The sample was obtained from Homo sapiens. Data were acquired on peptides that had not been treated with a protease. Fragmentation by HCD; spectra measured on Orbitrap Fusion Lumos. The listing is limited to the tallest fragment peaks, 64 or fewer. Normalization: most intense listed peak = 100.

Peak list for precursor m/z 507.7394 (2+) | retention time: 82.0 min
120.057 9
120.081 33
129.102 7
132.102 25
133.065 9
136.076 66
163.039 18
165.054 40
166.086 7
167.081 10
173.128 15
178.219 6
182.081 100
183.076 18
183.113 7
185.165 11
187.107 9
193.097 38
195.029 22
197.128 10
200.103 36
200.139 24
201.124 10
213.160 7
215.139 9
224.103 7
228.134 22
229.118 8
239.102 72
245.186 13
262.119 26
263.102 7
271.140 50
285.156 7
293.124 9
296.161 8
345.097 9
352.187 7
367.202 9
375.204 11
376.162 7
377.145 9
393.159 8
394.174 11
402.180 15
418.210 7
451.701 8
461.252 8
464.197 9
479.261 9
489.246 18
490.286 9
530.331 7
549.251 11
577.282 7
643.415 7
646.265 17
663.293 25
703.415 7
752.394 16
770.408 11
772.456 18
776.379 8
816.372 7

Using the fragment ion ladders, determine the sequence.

With m/z 507.7394 and charge 2+, the precursor has a neutral mass of 1013.464 Da.

For the y series, read from the C-terminus and start from water plus a proton (19.018):
y1 182.081: +163.063 = Y
y2 239.102: +57.021 = G
y3 352.187: +113.085 = L/I
Whole peptide (MH+) minus the last y ion: 662.28 = a gap, left open

b-ion series, N-terminus onward, starting at 1.007 (a proton):
b2 200.103: +199.096 = a gap that fits A + Q (order open)
b3 271.140: +71.037 = A
b4 402.180: +131.040 = M
b5 549.251: +147.071 = F
b6 663.293: +114.042 = N
b7 776.379: +113.086 = L/I
From the final b ion to the full peptide (MH+, water subtracted): 220.08 = a gap that fits G + Y (order open)

Partial sequence: (199.096 Da)AMFNLGY. I and L are not distinguished.

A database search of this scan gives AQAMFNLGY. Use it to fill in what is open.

AQ accounts for the 199.096 gap (calc. 199.096).
Its calculated mass is 1013.464 Da, and the precursor gives 1013.464.

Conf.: 99%
Annotation:
- 120.081: F immonium
- 136.076: Y immonium
- 182.081: y1
- 183.076: b2-NH3
- 200.103: b2
- 200.139: internal-NL-CO
- 228.134: internal-NL
- 239.102: y2
- 262.119: internal-FN
- 271.140: b3
- 285.156: internal-NLG
- 352.187: y3
- 375.204: internal-FNL
- 393.159: internal-MFN
- 402.180: b4
- 464.197: internal-AMFN
- 549.251: b5
- 646.265: b6-NH3
- 663.293: b6
- 776.379: b7
- 816.372: b8-NH3